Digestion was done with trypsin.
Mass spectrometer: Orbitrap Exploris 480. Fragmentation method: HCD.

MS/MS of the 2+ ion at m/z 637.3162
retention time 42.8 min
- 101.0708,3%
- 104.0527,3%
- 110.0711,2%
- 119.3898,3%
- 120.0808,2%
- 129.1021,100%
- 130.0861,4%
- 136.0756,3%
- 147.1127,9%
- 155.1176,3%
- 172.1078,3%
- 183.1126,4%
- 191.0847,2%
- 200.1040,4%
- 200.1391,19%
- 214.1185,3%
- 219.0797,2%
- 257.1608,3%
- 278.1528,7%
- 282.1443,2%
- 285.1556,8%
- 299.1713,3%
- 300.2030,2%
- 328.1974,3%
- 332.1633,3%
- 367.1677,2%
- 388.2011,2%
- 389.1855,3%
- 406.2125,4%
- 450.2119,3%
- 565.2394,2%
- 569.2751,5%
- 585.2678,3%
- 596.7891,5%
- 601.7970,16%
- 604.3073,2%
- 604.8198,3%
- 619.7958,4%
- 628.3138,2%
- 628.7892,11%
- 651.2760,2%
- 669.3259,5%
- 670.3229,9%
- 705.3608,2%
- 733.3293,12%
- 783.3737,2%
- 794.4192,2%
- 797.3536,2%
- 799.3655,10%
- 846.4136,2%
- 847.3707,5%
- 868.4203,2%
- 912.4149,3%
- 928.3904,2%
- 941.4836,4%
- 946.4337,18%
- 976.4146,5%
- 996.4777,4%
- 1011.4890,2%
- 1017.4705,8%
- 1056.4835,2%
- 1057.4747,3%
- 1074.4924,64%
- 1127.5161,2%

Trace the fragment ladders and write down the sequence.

The precursor has m/z 637.3162 and charge 2+, which gives a neutral mass of 1272.618 Da.

Beginning at water plus a proton (19.018), read the y ions from the C-terminus:
y1 147.1127: +128.0949 = K
y2 278.1528: +131.0401 = M
y3 406.2125: +128.0597 = Q
y4 569.2751: +163.0626 = Y
y5 670.3229: +101.0478 = T
y6 799.3655: +129.0426 = E
y7 946.4337: +147.0682 = F
y8 1017.4705: +71.0368 = A
y9 1074.4924: +57.0219 = G
Delta mass, final y ion to intact peptide (MH+): 199.13 = possibly A + K

b ions read from the N-terminal end; the starting point is a proton (1.007):
b2 200.1391: +199.1318 = possibly A + K
b3 257.1608: +57.0217 = G
b4 328.1974: +71.0366 = A
b6 604.3073: +276.1099 = possibly E + F
b7 705.3608: +101.0535 = T
b8 868.4203: +163.0595 = Y
b9 996.4777: +128.0574 = Q
b10 1127.5161: +131.0384 = M
The whole peptide (MH+ - H2O) lies 128.10 above the last b ion, matching K

Sequence with mass gaps: [gap 199.1318]GAFETYQMK.

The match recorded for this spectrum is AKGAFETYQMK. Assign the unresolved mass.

- AK: calculated 199.132, observed 199.1318
Total: 1272.617 Da calculated, 1272.618 Da from the precursor.

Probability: 99%
Interpreted peaks: 147.1127 [y1] | 278.1528 [y2] | 406.2125 [y3] | 569.2751 [y4] | 670.3229 [y5] | 799.3655 [y6] | 946.4337 [y7] | 1017.4705 [y8] | 1074.4924 [y9] | 601.7970 [y10++] | 200.1391 [b2] | 257.1608 [b3] | 328.1974 [b4] | 604.3073 [b6] | 705.3608 [b7] | 868.4203 [b8] | 996.4777 [b9] | 1127.5161 [b10] | 129.1021 [y1-H2O] | 130.0861 [y1-NH3] | 388.2011 [y3-H2O] | 389.1855 [y3-NH3] | 1056.4835 [y9-H2O] | 1057.4747 [y9-NH3] | 183.1126 [b2-NH3] | 300.2030 [a4] | 628.3138 [precursor-H2O++] | 101.0708 [immonium Q] | 104.0527 [immonium M] | 120.0808 [immonium F] | 136.0756 [immonium Y]
Probable co-eluting peptide: QAVENPADGAM(+15.99)R (2+), giving 200.1040 [b2] | 299.1713 [b3] | 450.2119 [y4] | 565.2394 [y5] | 733.3293 [y7] | 847.3707 [y8] | 976.4146 [y9]